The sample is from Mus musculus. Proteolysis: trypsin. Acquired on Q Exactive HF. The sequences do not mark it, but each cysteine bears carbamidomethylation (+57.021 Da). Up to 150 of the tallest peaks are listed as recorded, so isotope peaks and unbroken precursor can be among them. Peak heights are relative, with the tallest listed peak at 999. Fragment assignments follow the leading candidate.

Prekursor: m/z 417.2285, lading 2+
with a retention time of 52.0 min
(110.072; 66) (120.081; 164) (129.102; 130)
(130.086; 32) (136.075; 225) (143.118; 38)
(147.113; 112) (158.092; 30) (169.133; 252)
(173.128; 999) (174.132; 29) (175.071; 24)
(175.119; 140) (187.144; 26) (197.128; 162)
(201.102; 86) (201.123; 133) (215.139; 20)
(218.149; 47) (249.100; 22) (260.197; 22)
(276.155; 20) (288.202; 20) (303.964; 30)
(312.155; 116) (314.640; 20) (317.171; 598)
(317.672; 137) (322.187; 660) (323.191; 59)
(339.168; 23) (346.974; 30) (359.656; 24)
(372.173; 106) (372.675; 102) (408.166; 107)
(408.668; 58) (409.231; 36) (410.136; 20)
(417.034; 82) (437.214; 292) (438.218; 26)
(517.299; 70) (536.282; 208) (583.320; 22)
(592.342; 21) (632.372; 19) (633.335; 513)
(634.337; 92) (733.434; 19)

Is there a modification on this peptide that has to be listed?
No, nothing to report.

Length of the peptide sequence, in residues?
Its length is 7 residues.

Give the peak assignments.
120.081 = F immonium | 158.092 = y_1-NH3 | 169.133 = int PV-CO | 173.128 = a_2 | 174.132 = a_2 M+1 | 175.119 = y_1 | 197.128 = int PV | 201.123 = b_2 | 312.155 = int PVD | 317.171 = y_5++ | 317.672 = y_5++ M+1 | 322.187 = y_2 | 323.191 = y_2 M+1 | 437.214 = y_3 | 438.218 = y_3 M+1 | 536.282 = y_4 | 633.335 = y_5 | 634.337 = y_5 M+1

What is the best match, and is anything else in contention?
SLPVDFR, 99%

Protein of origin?
Endoribonuclease Dicer (Dicer1, Q8R418), residues 1084 to 1090.